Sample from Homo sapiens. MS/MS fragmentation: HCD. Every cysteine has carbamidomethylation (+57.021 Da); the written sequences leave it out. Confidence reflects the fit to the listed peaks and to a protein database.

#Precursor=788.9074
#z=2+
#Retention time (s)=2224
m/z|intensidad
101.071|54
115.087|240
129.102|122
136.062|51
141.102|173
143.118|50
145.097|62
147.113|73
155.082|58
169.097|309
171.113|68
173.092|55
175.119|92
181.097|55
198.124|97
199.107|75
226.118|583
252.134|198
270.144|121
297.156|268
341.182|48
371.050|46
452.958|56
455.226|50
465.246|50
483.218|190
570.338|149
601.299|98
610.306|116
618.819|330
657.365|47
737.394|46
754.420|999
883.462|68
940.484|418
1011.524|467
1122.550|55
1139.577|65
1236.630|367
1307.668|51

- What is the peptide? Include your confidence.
  ATPAPQAGEPSPGLGAR
Probability: 99%

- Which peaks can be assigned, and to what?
  imm(Q) = 101.071; int. PA-CO = 141.102; int. GL-CO = 143.118; a(2) = 145.097; b(2)-H2O = 155.082; int. PA = 169.097; int. GL = 171.113; b(2) = 173.092; y(1) = 175.119; int. TP-H2O = 181.097; int. PQ-CO = 198.124; int. TP = 199.107; int. PQ = 226.118; b(3)-H2O = 252.134; b(3) = 270.144; int. APQ = 297.156; b(4) = 341.182; int. PAPQA = 465.246; int. PQAGE = 483.218; y(6) = 570.338; y(13)-NH3++ = 610.306; y(13)++ = 618.819; y(7) = 657.365; y(8)-NH3 = 737.394; y(8) = 754.420; y(9) = 883.462; y(10) = 940.484; y(11) = 1011.524; y(12)-NH3 = 1122.550; y(12) = 1139.577; y(13) = 1236.630; y(14) = 1307.668

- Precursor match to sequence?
  Compared with the calculated m/z (788.9075), the error amounts to -0.2 ppm.